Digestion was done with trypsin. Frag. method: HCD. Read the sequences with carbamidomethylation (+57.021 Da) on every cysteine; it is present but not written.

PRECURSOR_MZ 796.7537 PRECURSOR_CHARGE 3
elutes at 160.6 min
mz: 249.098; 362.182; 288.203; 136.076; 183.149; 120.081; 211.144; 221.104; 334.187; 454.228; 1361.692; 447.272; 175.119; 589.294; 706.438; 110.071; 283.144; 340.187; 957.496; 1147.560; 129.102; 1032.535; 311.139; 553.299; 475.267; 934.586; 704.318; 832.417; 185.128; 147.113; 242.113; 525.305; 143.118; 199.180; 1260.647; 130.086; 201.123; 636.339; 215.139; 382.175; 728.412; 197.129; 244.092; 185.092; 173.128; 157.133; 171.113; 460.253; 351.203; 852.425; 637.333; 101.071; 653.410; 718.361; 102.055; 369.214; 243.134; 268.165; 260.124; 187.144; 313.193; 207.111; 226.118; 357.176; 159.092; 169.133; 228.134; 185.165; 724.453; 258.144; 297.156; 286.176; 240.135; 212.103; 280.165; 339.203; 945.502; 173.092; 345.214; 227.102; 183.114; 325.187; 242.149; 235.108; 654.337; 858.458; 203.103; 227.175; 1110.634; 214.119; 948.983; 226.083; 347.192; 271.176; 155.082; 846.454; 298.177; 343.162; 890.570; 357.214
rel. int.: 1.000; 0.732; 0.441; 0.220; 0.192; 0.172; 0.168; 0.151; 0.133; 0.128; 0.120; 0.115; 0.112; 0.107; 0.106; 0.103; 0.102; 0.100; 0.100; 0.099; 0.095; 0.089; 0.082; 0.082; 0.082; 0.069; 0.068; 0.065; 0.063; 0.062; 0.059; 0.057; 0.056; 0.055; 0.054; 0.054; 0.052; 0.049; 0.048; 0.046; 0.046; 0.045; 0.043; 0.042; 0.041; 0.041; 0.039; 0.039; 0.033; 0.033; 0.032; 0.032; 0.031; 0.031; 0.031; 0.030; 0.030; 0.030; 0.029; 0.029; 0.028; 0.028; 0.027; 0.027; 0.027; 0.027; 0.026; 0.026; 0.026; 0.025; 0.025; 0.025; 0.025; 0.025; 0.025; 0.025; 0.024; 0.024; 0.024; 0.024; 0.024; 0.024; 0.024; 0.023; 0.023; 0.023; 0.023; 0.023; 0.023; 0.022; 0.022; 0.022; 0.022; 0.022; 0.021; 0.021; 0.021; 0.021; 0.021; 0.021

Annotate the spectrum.
175.119 y1+ +R, 288.203 y2+ +L, 460.253 y4+ +GD, 589.294 y5+ +E, 704.318 y6+ +D, 832.417 y7+ +K, 945.502 y8+ +I, 1032.535 y9+ +S, 1147.560 y10+ +D, 1260.647 y11+ +I, 1361.692 y12+ +T, 852.425 y15++ +ENV, 957.496 y17++ +PL, 249.098 b2+ +[Gln->pyro-Glu]-QH, 362.182 b3+ +I, 475.267 b4+ +I, 271.176 y2-NH3+, 948.983 y17-NH3++, 221.104 a2+, 334.187 a3+, 447.272 a4+, 173.128 internal VT-CO, 183.114 internal VT-H2O, 183.149 internal IP-CO, 187.144 internal TI-CO, 197.129 internal TI-H2O, 199.180 internal II-CO, 201.123 internal VT, 211.144 internal IP, 214.119 internal NV, 215.139 internal TI, 226.083 internal EN-H2O, 227.175 internal II, 243.134 internal LE, 244.092 internal EN, 340.187 internal PLE, 343.162 internal ENV, 357.176 internal LEN, 357.214 internal IKD, 454.228 internal PLEN, 553.299 internal PLENV, 101.071 imm Q, 102.055 imm E, 110.071 imm H

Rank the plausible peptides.
[Gln->pyro-Glu]-QHIIPLENVTIDSIKDEGDLR (0.99)

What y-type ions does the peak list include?
y1, y2, y4, y5, y6, y7, y8, y9, y10, y11, y12, y15 and y17.